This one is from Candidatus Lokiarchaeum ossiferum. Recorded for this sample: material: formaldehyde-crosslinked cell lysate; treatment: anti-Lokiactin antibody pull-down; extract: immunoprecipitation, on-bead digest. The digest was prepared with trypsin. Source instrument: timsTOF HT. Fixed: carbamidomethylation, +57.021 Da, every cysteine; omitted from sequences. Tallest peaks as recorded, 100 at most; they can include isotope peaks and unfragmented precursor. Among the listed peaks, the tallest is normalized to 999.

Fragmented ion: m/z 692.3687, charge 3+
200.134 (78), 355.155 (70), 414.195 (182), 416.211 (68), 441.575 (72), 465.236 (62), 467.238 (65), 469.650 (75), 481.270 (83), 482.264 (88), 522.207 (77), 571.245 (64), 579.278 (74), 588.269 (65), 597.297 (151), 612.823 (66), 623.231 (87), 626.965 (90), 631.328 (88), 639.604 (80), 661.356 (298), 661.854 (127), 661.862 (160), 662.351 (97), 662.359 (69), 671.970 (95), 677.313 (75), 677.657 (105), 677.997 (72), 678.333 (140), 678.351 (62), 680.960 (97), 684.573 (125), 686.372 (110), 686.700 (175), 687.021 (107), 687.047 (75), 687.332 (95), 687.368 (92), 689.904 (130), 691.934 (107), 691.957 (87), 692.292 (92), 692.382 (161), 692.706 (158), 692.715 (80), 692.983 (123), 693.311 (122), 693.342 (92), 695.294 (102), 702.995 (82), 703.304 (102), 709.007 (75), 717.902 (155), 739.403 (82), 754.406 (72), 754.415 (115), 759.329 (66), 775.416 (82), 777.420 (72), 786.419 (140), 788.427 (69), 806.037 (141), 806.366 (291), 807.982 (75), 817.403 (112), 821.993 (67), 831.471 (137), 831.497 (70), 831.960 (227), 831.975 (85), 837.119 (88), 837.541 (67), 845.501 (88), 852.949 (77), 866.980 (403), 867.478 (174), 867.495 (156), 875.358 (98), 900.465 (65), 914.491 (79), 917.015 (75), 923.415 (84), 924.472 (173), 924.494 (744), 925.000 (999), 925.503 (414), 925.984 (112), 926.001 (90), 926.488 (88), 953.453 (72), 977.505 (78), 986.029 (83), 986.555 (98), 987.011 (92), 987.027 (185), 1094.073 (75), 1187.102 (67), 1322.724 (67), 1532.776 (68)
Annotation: b4 at 414.195 | y9++ at 612.823 | y10++ at 661.356 | y10++ isotope at 661.854 | y10++ isotope at 661.862 | y10++ 2nd isotope at 662.351 | y10++ 2nd isotope at 662.359 | p-H2O+++ at 686.372 | p-NH3+++ at 686.700 | y11++ at 717.902 | b7 at 754.406 | y6 at 786.419 | y13++ at 831.471 | y13++ isotope at 831.975 | y14++ at 866.980 | y14++ isotope at 867.478 | y15++ at 924.494 | y15++ isotope at 925.000 | y15++ 2nd isotope at 925.503 | y15++ 3rd isotope at 926.001
Peptide: NLDAINIPFYKPTWNIR - very high, 99%
Modifications: none | Precursor error: -7.6 ppm | Intensity explained: 38% | Protein: Uncharacterized protein (NEF87_003779, A0ABY6HY67) | Residues: 194-210 | Species: Candidatus Lokiarchaeum | Neutral mass: 2074.084 Da